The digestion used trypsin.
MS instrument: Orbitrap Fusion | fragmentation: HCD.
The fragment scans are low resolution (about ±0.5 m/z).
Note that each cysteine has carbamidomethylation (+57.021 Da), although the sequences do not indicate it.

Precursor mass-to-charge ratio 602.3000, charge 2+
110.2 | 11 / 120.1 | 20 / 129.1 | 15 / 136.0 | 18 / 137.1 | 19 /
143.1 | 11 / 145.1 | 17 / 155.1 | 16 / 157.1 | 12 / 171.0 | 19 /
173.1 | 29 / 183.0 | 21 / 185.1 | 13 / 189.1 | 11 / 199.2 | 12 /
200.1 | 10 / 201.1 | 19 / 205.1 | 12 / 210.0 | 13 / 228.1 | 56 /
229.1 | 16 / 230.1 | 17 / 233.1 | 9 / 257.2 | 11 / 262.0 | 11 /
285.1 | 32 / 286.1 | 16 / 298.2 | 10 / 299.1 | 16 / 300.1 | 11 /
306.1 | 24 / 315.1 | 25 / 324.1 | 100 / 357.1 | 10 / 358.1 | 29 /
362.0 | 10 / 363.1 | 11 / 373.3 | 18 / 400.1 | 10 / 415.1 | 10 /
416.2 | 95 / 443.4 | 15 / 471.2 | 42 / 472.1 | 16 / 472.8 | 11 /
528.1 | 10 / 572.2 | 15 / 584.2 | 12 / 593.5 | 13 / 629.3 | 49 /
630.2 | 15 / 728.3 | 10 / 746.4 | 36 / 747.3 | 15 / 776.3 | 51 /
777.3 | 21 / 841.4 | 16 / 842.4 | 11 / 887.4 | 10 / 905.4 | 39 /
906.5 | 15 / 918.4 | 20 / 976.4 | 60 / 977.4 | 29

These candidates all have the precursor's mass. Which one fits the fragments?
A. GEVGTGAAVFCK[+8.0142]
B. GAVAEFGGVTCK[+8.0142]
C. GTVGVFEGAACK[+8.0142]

Result: B, GAVAEFGGVTCK[+8.0142]. Matched fragment ions of the b and y series: 5 for A, 11 for B and 3 for C.

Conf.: 0.99
Identified fragments: {"imm(F)": 120.1, "b2": 129.1, "y1-H2O": 137.1, "y1": 155.1, "b3": 228.1, "b4": 299.1, "y2": 315.1, "a5": 400.1, "y3": 416.2, "y5": 572.2, "precursor-H2O^2": 593.5, "y6": 629.3, "y6 M+1": 630.2, "y7": 776.3, "y7 M+1": 777.3, "y8-H2O": 887.4, "y8": 905.4, "y8 M+1": 906.5, "y9": 976.4, "y9 M+1": 977.4}